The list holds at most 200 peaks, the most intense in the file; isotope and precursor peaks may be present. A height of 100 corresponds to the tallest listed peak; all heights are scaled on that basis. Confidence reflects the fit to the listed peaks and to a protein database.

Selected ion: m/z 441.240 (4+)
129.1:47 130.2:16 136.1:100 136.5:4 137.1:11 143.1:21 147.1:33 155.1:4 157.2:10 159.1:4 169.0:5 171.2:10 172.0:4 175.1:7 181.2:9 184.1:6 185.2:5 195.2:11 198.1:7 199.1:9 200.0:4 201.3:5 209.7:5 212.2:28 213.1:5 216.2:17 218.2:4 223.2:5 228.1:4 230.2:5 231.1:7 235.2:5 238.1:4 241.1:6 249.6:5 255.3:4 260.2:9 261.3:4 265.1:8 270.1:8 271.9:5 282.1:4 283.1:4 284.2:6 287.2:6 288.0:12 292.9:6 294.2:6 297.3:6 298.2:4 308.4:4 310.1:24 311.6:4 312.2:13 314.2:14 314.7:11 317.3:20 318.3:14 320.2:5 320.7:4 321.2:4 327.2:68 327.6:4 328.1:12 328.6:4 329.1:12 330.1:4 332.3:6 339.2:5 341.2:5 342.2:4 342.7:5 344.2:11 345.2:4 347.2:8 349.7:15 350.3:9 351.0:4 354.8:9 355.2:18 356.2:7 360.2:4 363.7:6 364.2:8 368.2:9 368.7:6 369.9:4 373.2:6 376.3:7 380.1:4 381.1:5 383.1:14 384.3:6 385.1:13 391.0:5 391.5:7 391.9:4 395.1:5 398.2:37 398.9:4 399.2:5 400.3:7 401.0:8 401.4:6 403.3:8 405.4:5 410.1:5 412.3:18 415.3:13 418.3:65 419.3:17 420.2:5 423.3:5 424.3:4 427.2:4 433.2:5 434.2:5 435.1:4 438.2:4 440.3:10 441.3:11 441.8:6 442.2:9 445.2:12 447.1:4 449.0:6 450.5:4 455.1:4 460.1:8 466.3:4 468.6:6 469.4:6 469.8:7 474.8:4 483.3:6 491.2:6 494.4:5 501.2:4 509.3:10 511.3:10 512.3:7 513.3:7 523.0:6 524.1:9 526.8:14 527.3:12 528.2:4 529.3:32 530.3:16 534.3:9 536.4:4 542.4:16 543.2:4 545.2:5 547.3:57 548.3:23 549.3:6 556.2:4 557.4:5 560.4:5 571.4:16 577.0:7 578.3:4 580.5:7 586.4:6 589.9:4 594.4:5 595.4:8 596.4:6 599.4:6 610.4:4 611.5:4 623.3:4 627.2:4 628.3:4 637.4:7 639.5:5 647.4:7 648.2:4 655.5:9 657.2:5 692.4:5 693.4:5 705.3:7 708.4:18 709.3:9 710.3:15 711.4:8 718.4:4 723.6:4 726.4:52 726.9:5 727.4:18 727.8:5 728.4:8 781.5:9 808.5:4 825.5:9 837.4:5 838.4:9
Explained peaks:
129.1 → y1-18
136.1 → Imm-Y
147.1 → y1
199.1 → b2-17
216.2 → b2
260.2 → y2
317.3 → y3
327.2 → b3-17
344.2 → b3
412.3 → b8^2+
418.3 → y4
419.3 → y4 M+1
526.8 → b10^2+
529.3 → y5-18
542.4 → b5
543.2 → b5 M+1
547.3 → y5
548.3 → y5 M+1
655.5 → b6
708.4 → b7-18
709.3 → b7-18 M+1
710.3 → y6
711.4 → y6 M+1
726.4 → b7
825.5 → y7
First choice: SKKPTIAPNDYETGIK
Est. probability: 99%
Modifications: none
Theoretical neutral mass: 1760.9309 Da
Bond coverage: 13 of 15
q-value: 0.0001
From protein: KAP NTPase domain-containing protein (Tery_3770, Q10Y56)
Position in protein: 293-308
Measured neutral mass: 1760.931 Da
Residues whose order the peaks leave open: S1-K2, P4-T5

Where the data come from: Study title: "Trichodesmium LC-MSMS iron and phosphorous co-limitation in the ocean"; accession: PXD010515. The specimen is from Trichodesmium erythraeum IMS101. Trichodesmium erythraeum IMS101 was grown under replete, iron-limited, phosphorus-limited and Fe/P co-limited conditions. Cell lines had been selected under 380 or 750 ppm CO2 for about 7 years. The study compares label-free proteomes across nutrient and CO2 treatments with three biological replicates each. Conditions of this sample: strain: IMS101. Proteins were proteolysed with trypsin. Analysis was carried out on Orbitrap Fusion. Fragment m/z values are accurate only to about 0.5.